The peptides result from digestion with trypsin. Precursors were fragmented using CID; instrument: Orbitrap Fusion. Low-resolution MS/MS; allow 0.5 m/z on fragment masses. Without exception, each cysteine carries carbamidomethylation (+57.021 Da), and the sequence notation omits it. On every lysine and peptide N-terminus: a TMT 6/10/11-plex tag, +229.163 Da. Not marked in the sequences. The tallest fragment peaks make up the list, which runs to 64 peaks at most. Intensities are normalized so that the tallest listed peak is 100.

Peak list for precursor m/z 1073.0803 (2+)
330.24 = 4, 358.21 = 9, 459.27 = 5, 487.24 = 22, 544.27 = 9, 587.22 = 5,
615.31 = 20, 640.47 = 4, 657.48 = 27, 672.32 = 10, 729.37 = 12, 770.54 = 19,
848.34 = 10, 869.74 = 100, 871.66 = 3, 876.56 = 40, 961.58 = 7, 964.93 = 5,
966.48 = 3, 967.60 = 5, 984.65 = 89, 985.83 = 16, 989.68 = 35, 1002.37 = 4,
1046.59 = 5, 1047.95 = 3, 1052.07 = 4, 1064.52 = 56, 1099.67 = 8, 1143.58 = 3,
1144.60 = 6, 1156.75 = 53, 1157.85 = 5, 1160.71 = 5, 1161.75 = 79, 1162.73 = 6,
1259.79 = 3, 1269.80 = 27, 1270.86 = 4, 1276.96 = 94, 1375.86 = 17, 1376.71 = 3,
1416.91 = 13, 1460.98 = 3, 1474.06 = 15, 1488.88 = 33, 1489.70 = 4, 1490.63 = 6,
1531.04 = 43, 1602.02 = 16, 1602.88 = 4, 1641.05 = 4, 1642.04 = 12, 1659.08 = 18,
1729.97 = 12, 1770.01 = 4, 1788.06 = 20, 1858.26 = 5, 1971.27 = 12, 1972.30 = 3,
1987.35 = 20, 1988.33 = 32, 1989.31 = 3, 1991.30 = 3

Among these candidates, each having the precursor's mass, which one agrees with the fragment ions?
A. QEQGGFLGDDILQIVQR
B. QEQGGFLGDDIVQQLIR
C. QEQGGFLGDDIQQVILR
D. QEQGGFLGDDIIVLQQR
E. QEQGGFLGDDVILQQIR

The peptide is QEQGGFLGDDVILQQIR (E). b and y ions that find a matching peak: 21 for A, 24 for B, 22 for C, 23 for D and 29 for E.

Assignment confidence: 99%
Marked peaks:
- 544.27: y4+
- 657.48: y5+
- 770.54: y6+
- 869.74: y7+
- 984.65: y8+
- 1099.67: y9+
- 1156.75: y10+
- 1269.80: y11+
- 1416.91: y12+
- 1474.06: y13+
- 1531.04: y14+
- 1659.08: y15+
- 1788.06: y16+
- 358.21: b1+
- 487.24: b2+
- 615.31: b3+
- 672.32: b4+
- 729.37: b5+
- 876.56: b6+
- 989.68: b7+
- 1046.59: b8+
- 1161.75: b9+
- 1276.96: b10+
- 1375.86: b11+
- 1488.88: b12+
- 1602.02: b13+
- 1729.97: b14+
- 1858.26: b15+
- 1971.27: b16+
- 640.47: y5-NH3+
- 967.60: y8-NH3+
- 1641.05: y15-H2O+
- 1642.04: y15-NH3+
- 1770.01: y16-H2O+
- 1143.58: b9-H2O+
- 1144.60: b9-NH3+
- 1259.79: b10-NH3+
- 330.24: a1+
- 459.27: a2+
- 961.58: a7+
- 1460.98: a12+
- 1064.52: prec-H2O++
- 985.83: y8+ M+1
- 1157.85: y10+ M+1
- 1162.73: b9+ M+1
- 1270.86: y11+ M+1
- 1376.71: b11+ M+1
- 1489.70: b12+ M+1
- 1602.88: b13+ M+1
- 1972.30: b16+ M+1